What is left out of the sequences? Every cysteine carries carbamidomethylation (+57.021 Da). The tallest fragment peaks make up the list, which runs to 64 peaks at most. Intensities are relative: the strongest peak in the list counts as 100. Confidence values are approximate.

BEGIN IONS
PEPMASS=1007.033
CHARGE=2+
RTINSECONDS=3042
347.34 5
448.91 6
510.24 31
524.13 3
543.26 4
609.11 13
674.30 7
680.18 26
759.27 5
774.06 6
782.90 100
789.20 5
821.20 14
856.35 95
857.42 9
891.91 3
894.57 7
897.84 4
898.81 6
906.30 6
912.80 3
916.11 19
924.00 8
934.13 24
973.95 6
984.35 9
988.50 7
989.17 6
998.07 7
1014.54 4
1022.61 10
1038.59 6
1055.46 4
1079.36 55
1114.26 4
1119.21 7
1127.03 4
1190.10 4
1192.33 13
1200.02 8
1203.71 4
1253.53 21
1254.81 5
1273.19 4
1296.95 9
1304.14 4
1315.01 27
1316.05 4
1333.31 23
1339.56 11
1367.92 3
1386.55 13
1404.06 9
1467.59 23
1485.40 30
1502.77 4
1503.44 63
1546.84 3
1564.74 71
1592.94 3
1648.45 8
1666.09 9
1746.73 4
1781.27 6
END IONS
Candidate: STIFPQFIGQTIAVYDGR, probability 99%
Mods: none
Calculated monoisotopic mass: 2012.0367 Da
Intensity explained: 69%
Backbone bonds with an ion: 12 of 17
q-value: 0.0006
Species: Trichococcus patagoniensis
Order not shown by the fragments: S1-T2, T11-I12, Y15-R18
Fragment ions:
448.91,b4
510.24,y4
609.11,y5
674.30,b6
680.18,y6
782.90,y14²⁺
821.20,b7
856.35,y15²⁺
906.30,a8
912.80,y16²⁺
916.11,b8-H2O
934.13,b8
998.07,p-H2O²⁺
1022.61,y9
1079.36,y10
1119.21,b10
1192.33,y11
1333.31,b12
1339.56,y12
1386.55,b13-H2O
1467.59,y13
1503.44,b14
1564.74,y14

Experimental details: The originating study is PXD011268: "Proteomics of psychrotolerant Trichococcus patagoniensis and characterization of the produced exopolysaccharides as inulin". The sample was obtained from Trichococcus patagoniensis. Experimental condition: strain: DSM 18806T; material: cells; treatment: growth at 0 °C; extract: French press lysate, in-gel tryptic digest; fraction: gel slice d. Proteolytic enzyme: trypsin. Note that the data were acquired on LTQ Orbitrap with CID fragmentation. Expect fragment mass errors of up to 0.5 m/z.